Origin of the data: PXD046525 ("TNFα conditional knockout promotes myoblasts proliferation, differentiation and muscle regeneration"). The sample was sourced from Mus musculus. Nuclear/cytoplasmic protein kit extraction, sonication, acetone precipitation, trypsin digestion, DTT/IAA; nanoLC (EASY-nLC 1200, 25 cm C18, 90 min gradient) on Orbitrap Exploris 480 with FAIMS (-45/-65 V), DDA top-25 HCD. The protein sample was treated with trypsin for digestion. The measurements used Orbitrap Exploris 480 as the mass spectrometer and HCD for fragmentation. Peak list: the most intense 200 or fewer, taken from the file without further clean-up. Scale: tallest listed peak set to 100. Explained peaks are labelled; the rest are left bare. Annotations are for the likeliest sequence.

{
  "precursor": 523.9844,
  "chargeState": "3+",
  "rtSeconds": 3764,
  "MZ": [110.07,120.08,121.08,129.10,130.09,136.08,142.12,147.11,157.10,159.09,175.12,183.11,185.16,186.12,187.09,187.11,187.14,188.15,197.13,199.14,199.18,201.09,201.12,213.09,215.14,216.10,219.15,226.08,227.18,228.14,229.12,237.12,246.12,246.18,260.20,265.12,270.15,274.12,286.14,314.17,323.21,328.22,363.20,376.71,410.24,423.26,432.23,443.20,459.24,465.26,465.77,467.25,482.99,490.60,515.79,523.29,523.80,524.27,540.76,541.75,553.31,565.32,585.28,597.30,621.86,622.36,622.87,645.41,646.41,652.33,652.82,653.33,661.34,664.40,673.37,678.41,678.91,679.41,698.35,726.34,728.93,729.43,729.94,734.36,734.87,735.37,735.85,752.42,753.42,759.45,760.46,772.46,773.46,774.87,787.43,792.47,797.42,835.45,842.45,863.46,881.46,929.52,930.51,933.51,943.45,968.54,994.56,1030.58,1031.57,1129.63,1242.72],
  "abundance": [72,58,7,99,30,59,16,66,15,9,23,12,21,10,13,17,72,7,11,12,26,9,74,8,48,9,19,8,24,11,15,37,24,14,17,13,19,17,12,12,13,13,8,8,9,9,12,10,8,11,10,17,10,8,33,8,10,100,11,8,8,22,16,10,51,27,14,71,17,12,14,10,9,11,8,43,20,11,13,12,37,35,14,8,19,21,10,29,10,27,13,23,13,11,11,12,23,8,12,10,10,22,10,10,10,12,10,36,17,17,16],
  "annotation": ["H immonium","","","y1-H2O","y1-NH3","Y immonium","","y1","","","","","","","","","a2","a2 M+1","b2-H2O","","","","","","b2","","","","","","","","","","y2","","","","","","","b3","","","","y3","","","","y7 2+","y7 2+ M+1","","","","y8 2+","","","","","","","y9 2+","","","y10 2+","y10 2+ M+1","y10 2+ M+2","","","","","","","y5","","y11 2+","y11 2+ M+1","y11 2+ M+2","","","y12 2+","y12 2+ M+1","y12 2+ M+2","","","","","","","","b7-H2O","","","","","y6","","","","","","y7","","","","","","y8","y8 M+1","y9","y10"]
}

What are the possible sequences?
{"ITILVTHQLQYLK": "confident"}

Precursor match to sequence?
Calc. m/z 523.9836, error +1.5 ppm.